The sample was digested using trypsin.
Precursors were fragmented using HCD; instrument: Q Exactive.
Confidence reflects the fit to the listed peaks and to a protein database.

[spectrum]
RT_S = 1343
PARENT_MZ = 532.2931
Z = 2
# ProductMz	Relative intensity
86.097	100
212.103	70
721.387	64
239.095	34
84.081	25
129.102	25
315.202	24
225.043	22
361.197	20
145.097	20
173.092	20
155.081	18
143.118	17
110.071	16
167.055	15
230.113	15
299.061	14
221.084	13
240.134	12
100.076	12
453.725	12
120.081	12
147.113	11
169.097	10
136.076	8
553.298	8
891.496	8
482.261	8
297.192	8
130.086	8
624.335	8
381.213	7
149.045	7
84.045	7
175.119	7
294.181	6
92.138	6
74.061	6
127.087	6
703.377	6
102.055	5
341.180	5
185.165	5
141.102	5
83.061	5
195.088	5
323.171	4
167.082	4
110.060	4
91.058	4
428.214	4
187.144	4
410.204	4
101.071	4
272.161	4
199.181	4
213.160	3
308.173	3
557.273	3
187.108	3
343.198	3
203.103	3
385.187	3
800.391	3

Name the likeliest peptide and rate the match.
{"ATGLPAATSFK": "99%"}

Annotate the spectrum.
- y1, 147.113
- y2, 294.181
- y3, 381.213
- y4, 482.261
- y5, 553.298
- y6, 624.335
- y7, 721.387
- y7^2+, 361.197
- y9, 891.496
- b2, 173.092
- b3, 230.113
- b4, 343.198
- y1-18, 129.102
- y1-17, 130.086
- y7-18, 703.377
- b2-18, 155.081
- b3-18, 212.103
- a2, 145.097
- a4, 315.202
- internal PA-28, 141.102
- internal PA, 169.097
- internal PAA, 240.134
- internal TGL, 272.161
- internal PAAT, 341.180
- internal PAATS, 428.214
- imm. T, 74.061
- imm. K-17, 84.081
- imm. L/I, 86.097
- imm. F, 120.081

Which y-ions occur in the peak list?
y1, y2, y3, y4, y5, y6, y7 and y9.

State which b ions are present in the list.
b2, b3 and b4.